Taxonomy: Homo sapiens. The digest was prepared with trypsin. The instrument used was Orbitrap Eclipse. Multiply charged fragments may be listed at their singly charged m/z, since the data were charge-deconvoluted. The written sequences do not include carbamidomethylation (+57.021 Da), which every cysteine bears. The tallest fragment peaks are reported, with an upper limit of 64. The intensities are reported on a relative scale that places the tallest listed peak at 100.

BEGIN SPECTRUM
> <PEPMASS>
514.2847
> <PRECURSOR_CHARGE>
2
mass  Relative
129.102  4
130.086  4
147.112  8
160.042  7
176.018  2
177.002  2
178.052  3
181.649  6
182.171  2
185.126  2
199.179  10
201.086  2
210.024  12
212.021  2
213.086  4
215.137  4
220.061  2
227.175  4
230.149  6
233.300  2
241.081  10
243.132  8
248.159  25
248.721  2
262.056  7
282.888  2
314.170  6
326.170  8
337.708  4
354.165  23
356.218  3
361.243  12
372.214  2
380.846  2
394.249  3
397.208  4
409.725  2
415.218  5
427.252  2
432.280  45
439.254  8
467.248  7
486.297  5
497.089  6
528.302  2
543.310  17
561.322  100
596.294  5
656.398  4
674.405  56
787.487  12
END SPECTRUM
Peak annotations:
- y1 +K, 147.11
- y2 +T, 248.16
- y3 +L, 361.24
- y4 +A, 432.28
- y5 +E, 561.32
- y6 +L, 674.41
- y6^2, 337.71
- y7 +L, 787.49
- y7^2, 394.25
- b2 +(pyro)-QE, 241.08
- b3 +L, 354.17
- b4 +L, 467.25
- b5 +E, 596.29
- y1-H2O, 129.10
- y1-NH3, 130.09
- y2-H2O, 230.15
- y5-H2O, 543.31
- y6-H2O, 656.40
- a2, 213.09
- a3, 326.17
- a4, 439.25
- int(AL), 185.13
- int(LL-CO), 199.18
- int(EA), 201.09
- int(LT), 215.14
- int(LL), 227.18
- int(EL), 243.13
- int(LEA), 314.17
- int(ELL), 356.22
- int(EALT), 415.22
- int(LLEA), 427.25
Leading candidate: (pyro)-QELLEALTK
Conf.: 0.99
Monoisotopic mass: 1026.5597 Da
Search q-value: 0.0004
Protein's organism: Homo sapiens
Observed mass: 1026.555 Da